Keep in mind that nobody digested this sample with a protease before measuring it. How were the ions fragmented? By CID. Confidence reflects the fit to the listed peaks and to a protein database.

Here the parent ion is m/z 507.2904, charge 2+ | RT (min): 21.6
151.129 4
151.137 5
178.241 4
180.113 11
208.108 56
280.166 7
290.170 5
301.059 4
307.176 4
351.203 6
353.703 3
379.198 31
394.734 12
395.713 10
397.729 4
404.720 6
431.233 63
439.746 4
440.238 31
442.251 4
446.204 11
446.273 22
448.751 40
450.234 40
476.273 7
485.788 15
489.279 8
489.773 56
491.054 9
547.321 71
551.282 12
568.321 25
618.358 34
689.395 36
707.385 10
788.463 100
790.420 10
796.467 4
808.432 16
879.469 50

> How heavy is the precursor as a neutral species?
1012.566 Da, obtained as 2 × (m/z − 1.00728).

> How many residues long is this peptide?
Residues: 10.

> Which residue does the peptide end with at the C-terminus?
Valine, i.e. V.

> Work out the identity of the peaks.
y3 +TAV = 290.170 | y4 +R = 446.273 | y5 +T = 547.321 | y6 +A = 618.358 | y7 +A = 689.395 | y8 +V = 788.463 | y8²⁺ = 394.734 | b9²⁺ = 448.751 | b2-H2O = 208.108 | b3-H2O = 307.176 | b4-NH3 = 379.198 | b5-NH3 = 450.234 | b6-NH3 = 551.282 | b7-NH3 = 707.385 | b7-H2O²⁺ = 353.703 | b8-NH3 = 808.432 | b8-NH3²⁺ = 404.720 | b9-NH3 = 879.469 | b9-H2O²⁺ = 439.746 | b9-NH3²⁺ = 440.238

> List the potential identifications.
QPVAATRTAV (high, 99%)